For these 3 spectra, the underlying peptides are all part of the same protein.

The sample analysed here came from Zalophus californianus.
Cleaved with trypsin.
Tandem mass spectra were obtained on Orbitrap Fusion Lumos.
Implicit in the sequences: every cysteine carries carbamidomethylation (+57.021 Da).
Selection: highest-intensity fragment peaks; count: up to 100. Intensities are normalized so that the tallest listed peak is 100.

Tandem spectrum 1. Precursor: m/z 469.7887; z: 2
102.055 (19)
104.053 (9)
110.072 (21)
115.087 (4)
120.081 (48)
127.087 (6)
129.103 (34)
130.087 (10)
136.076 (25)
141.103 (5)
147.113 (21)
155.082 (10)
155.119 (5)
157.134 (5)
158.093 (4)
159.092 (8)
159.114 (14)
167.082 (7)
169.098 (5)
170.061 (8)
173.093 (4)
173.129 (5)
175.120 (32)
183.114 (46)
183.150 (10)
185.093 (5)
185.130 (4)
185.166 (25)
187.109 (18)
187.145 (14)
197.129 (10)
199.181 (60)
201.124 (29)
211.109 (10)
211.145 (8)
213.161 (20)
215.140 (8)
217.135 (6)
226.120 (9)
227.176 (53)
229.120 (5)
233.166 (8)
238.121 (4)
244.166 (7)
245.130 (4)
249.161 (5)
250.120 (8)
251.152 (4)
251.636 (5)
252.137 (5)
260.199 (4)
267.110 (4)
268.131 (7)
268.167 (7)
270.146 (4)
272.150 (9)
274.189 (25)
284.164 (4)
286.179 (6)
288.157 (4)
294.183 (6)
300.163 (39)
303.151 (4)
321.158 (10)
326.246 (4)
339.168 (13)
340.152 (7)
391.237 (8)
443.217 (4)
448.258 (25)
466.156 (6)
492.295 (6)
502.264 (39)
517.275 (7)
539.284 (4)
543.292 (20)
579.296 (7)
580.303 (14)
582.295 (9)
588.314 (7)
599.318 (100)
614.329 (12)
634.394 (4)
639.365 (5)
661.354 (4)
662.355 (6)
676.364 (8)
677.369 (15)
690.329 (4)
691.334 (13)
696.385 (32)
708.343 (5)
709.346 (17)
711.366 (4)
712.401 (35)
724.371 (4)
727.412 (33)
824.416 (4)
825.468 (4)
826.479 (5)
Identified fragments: {"y1 +R": 175.120, "y4 +PTE": 502.264, "y4^2": 251.636, "y5 +P": 599.318, "y5^2": 300.163, "y6 +L": 712.401, "b2 +LL": 227.176, "y1-NH3": 158.093, "y5-NH3": 582.295, "a2": 199.181, "immonium E": 102.055}
Rank 1: LLLPPTER - almost certain, 99%
Probable co-eluting peptide: EVEMGPFK [z=2] - y1 147.113, b2 229.120, y2 294.183, y3 391.237, y4 448.258, y5 579.296, y6 708.343

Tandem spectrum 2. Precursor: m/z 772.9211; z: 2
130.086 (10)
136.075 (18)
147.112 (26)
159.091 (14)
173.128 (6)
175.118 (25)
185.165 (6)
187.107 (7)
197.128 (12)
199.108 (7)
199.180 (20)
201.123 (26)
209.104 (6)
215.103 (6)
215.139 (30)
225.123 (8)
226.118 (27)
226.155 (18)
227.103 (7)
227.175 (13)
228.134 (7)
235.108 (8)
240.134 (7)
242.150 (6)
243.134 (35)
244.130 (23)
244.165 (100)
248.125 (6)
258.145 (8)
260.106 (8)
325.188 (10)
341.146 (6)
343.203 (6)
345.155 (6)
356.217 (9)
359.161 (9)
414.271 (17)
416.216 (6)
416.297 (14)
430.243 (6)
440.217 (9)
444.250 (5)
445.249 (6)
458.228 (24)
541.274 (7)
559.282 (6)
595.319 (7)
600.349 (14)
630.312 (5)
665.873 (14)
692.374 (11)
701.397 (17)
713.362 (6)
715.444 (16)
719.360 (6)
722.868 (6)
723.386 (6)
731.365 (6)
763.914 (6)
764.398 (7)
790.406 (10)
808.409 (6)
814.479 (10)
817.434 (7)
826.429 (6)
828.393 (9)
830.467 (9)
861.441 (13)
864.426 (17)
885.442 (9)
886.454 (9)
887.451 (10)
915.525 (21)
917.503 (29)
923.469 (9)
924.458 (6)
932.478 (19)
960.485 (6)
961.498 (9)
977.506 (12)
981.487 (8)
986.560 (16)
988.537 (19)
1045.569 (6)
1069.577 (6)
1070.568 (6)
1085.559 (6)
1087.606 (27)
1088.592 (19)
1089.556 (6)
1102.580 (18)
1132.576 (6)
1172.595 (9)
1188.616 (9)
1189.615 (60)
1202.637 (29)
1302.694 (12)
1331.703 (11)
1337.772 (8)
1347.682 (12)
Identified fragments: {"y1 +K": 147.112, "y2 +P": 244.165, "y4 +GL": 414.271, "y5 +W": 600.349, "y6 +T": 701.397, "y7 +L": 814.479, "y8 +T": 915.525, "y9 +A": 986.560, "y10 +T": 1087.606, "y11 +D": 1202.637, "y12^2 +K": 665.873, "y13^2 +D": 723.386, "b2 +VD": 215.103, "b3 +K": 343.203, "b4 +D": 458.228, "b5 +T": 559.282, "b6 +A": 630.312, "b7 +T": 731.365, "y1-NH3": 130.086, "y2-H2O": 226.155, "y10-NH3": 1070.568, "b3-H2O": 325.188, "b4-H2O": 440.217, "b8-H2O": 826.429, "a2": 187.107, "prec-H2O^2": 763.914, "prec-NH3^2": 764.398, "int(TWG)": 345.155, "int(KDTA)": 416.216, "immonium W": 159.091}
Rank 1: VDKDTATLTWGLPK - almost certain, 99%
Probable co-eluting peptide: TPGTGSLAAAVETASGR [z=2] - y1 175.118, b2 199.108, y8 790.406, y9 861.441, y10 932.478, y11 1045.569, y13 1189.615, y15 1347.682

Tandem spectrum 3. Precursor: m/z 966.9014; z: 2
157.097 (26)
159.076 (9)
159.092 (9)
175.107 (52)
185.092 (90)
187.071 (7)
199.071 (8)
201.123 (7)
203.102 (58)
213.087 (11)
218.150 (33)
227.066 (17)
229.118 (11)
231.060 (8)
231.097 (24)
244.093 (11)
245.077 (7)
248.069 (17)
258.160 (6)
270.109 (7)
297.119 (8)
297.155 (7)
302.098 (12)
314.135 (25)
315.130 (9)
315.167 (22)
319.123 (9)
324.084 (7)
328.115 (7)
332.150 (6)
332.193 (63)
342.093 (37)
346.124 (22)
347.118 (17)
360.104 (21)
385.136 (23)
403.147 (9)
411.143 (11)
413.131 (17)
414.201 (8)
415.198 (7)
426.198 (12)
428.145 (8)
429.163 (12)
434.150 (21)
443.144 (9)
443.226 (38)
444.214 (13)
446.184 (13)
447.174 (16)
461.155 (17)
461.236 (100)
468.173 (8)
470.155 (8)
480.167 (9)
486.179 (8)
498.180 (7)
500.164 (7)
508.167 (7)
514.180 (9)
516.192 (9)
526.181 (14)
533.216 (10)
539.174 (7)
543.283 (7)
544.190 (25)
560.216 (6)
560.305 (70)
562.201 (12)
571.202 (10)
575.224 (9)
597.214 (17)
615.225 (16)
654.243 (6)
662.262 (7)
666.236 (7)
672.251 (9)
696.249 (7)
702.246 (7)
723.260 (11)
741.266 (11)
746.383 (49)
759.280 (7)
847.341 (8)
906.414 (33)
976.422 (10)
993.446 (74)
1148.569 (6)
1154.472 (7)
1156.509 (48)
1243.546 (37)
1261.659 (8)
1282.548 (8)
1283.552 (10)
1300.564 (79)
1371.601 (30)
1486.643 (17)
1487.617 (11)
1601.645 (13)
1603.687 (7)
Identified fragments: {"y2 +AK": 218.150, "y3 +N": 332.193, "y4 +E": 461.236, "y5 +V": 560.305, "y6 +W": 746.383, "y7 +C": 906.414, "y8 +S": 993.446, "y9 +Y": 1156.509, "y10 +S": 1243.546, "y11 +G": 1300.564, "y12 +A": 1371.601, "y14 +DD": 1601.645, "b2 +TT": 203.102, "b4 +ED": 447.174, "b5 +D": 562.201, "y2-NH3": 201.123, "y3-NH3": 315.167, "y4-H2O": 443.226, "y4-NH3": 444.214, "y5-NH3": 543.283, "y8-NH3": 976.422, "y11-H2O": 1282.548, "b2-H2O": 185.092, "b3-H2O": 314.135, "b4-H2O": 429.163, "b5-H2O": 544.190, "b6-H2O": 615.225, "b7-H2O": 672.251, "b8-H2O": 759.280, "a2": 175.107, "int(DA-CO)": 159.076, "int(DA)": 187.071, "int(TE-H2O)": 213.087, "int(ED-H2O)": 227.066, "int(VE)": 229.118, "int(DD)": 231.060, "int(TE)": 231.097, "int(EN)": 244.093, "int(ED)": 245.077, "int(SC)": 248.069, "int(ENA-H2O)": 297.119, "int(DDA)": 302.098, "int(ENA)": 315.130, "int(CW-CO)": 319.123, "int(TED-H2O)": 328.115, "int(EDD-H2O)": 342.093, "int(TED)": 346.124, "int(CW)": 347.118, "int(EDD)": 360.104, "int(VENA)": 414.201, "int(WVE)": 415.198, "int(SCW)": 434.150, "int(CWV)": 446.184, "int(TEDD)": 461.155, "int(SCWV)": 533.216, "int(YSCW)": 597.214, "immonium W": 159.092, "y11-H2O M+1": 1283.552}
Rank 1: TTEDDAGSYSCWVENAK - almost certain, 99%

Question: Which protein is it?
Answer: Neural cell adhesion molecule L1-like protein (CHL1, A0A6J2CCV9).

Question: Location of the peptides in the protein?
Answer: LLLPPTER (253-260), TTEDDAGSYSCWVENAK (500-516), VDKDTATLTWGLPK (943-956).

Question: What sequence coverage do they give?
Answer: A total of 39 of 1225 residues (3%).